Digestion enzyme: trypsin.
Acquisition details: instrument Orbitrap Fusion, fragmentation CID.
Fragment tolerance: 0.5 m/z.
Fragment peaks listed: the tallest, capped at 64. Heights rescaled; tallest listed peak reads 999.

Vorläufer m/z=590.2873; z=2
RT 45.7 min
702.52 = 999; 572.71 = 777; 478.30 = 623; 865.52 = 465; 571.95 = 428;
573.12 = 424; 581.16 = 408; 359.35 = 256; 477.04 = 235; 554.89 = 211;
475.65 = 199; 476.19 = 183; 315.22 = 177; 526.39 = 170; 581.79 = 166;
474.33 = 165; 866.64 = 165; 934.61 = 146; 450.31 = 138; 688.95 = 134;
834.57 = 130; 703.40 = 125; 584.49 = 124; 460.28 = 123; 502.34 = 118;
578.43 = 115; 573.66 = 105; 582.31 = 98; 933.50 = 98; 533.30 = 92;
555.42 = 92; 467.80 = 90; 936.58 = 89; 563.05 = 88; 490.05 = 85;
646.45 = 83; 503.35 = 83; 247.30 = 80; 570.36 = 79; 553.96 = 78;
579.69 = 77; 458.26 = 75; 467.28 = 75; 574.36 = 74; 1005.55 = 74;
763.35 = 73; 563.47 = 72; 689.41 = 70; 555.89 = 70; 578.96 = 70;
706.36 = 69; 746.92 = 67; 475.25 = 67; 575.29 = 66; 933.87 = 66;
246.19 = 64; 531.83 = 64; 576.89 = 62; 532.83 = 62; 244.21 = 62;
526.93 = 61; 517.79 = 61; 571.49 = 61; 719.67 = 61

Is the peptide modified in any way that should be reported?
No, none.

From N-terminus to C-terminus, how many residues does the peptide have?
The peptide is 11 residues long.

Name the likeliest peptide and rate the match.
GADAYIDDIAR (99%)

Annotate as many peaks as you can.
702.52 = y6 | 478.30 = b5 | 865.52 = y7 | 581.16 = p-H2O²⁺ | 359.35 = y3 | 315.22 = b4 | 526.39 = y9²⁺ | 474.33 = y4 | 866.64 = y7 isotope | 934.61 = b9 | 450.31 = a5 | 703.40 = y6 isotope | 460.28 = b5-H2O | 936.58 = y8 | 1005.55 = b10 | 689.41 = b7-NH3 | 706.36 = b7 | 475.25 = y4 isotope | 246.19 = y2 | 244.21 = b3

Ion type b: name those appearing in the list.
b3, b4, b5, b7, b9 and b10.